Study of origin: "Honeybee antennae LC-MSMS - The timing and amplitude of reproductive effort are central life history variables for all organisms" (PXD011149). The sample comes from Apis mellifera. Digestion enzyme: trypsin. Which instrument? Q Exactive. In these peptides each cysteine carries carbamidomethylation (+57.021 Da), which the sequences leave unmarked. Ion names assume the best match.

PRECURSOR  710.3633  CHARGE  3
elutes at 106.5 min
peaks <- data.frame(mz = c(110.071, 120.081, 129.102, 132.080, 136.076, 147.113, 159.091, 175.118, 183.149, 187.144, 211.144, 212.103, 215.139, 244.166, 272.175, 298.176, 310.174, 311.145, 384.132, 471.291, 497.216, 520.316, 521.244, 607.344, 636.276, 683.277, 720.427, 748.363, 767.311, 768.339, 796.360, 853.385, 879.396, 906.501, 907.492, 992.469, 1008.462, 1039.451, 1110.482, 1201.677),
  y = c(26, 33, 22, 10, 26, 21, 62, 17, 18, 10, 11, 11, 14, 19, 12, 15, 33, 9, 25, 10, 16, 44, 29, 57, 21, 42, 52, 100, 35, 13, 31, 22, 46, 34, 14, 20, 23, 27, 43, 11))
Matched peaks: {"147.113": "y1 +K", "310.174": "y2 +Y", "520.316": "y4 +PI", "607.344": "y5 +S", "720.427": "y6 +L", "906.501": "y7 +W", "384.132": "b3 +MDH", "497.216": "b4 +I", "683.277": "b6 +AD", "796.360": "b7 +I", "853.385": "b8 +G", "1039.451": "b10 +AD", "1110.482": "b11 +A", "129.102": "y1-H2O", "183.149": "int PI-CO", "211.144": "int PI", "298.176": "int LSP", "110.071": "imm H", "136.076": "imm Y", "159.091": "imm W"}
Candidate peptides:
* MDHIADIGADALWLSPIYK (confident, 99%)
Modified residues: none
Chemical formula: C98H149N23O28S
Mass error: +0.8 ppm
Intensity explained: 58%
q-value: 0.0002
Taxon: Apis mellifera
Order not shown by the fragments: M1-H3, A5-D6, A9-D10, P16-I17